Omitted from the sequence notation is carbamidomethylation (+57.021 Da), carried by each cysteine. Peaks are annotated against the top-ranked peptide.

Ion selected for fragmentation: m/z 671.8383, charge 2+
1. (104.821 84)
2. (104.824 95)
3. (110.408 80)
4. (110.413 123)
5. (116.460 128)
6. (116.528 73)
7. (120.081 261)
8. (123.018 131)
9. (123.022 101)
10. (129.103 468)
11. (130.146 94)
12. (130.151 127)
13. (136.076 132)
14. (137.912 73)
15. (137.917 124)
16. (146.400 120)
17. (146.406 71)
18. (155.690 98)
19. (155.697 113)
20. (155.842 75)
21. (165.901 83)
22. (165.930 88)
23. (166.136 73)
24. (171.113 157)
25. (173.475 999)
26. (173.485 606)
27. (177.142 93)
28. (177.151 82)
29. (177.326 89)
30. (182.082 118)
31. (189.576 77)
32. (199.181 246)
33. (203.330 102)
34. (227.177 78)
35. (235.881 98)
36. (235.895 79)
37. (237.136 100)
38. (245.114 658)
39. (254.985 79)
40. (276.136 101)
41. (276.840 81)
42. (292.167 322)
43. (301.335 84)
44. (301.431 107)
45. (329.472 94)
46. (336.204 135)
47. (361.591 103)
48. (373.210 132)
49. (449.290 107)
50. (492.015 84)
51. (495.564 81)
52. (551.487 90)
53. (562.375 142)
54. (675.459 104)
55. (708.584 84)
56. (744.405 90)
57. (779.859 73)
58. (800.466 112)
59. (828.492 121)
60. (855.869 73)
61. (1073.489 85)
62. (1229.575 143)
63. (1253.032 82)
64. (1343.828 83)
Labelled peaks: y(2) (245.114), y(3) (373.210), y(8) (1073.489), b(2) (171.113), imm F (120.081), imm Y (136.076)
Hits:
  IGVDFFQYKPE: 99%
Mods: none | Calculated mass: 1341.6605 Da | Mass error: +1.1 ppm | Share of listed intensity explained: 16% | Bond coverage: 4 of 10 | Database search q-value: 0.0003 | Protein match: Response receiver domain-containing protein (DVU_1748, Q72B88)
Another precursor seems to contribute: VHVILINEDAGY [z=2] - y(1) (182.082), b(2) (237.136), b(3) (336.204), b(4) (449.290), b(5) (562.375), b(6) (675.459)

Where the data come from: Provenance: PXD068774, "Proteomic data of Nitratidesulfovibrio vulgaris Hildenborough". Origin (species): Nitratidesulfovibrio vulgaris str. Hildenborough. Sample conditions: strain: Hildenborough DSM 644; material: whole cell pellet; treatment: no sulfamethoxazole; dose: 0 µM; medium: hydrogen, acetate, sulfate; time: day 31, late stationary phase; extract: tryptic digest of crude extract. Proteins were proteolysed with trypsin. Peptides were fragmented with HCD and the spectra were recorded on Orbitrap Fusion.